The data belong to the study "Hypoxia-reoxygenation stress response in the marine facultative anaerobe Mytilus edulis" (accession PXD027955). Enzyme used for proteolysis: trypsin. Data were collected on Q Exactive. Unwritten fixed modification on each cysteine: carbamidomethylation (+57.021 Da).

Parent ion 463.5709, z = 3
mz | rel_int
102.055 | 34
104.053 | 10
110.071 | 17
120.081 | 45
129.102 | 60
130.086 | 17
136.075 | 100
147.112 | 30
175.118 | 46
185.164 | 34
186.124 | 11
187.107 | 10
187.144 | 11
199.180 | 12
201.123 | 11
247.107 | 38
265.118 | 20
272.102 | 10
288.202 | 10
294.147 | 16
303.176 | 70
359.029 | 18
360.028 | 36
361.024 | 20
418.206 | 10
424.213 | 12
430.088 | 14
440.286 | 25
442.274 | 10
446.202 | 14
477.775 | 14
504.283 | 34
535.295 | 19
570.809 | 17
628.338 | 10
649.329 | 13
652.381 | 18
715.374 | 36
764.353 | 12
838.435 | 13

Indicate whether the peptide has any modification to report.
Yes, the peptide has oxidation on M1.

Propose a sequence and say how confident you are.
M(ox)TADGRLPIDQR
Confidence: 0.99
Close rivals: none found

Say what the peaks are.
104.053 M immonium
175.118 y1
303.176 y2
418.206 y3
477.775 y8 2+
535.295 y9 2+
570.809 y10 2+
628.338 y5

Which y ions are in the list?
y1, y2, y3, y5, y8, y9 and y10.

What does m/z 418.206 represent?
m/z: 418.206 | Ion: y3 | Description: the last 3 residues (DQR), charge 1+

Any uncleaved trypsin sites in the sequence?
Yes, 1: after R6.